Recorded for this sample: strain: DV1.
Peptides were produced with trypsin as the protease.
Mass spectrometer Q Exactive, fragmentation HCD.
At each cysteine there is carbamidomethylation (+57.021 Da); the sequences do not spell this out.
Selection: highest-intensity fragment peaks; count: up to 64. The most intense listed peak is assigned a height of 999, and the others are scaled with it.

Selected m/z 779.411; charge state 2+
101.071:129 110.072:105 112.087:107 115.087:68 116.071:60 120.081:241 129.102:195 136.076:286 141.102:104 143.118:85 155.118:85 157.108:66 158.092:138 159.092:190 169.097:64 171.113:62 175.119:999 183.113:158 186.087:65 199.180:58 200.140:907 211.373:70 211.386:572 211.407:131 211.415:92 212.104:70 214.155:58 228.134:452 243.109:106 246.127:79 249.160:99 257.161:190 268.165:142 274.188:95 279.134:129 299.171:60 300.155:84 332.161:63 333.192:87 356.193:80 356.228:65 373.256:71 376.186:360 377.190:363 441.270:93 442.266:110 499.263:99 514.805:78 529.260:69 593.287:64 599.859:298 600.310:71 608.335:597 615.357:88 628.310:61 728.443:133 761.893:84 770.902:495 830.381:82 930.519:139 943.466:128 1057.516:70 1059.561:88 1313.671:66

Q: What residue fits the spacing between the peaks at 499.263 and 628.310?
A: Between the peaks lies a gap of 129.047, matching glutamate (E), for which the residue mass is 129.043.

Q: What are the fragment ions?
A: imm. Q (101.071); imm. R-NH3 (112.087); y1-H2O+ (157.108); y1-NH3+ (158.092); y1+ (175.119); a2+ (200.140); b2+ (228.134); int. NQ (243.109); y2-NH3+ (257.161); y2+ (274.188); int. LNQ (356.193); y3-NH3+ (356.228); y3+ (373.256); b4+ (499.263); b9++ (529.260); b10++ (593.287); a5+ (600.310); y10++ (608.335); y5+ (615.357); b5+ (628.310); y6+ (728.443); precursor-NH3++ (770.902); b7+ (830.381); y8+ (930.519); b8+ (943.466); b9+ (1057.516); y9+ (1059.561); y11-NH3+ (1313.671)

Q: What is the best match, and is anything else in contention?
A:
- NIDREAMLNQVVR: 99%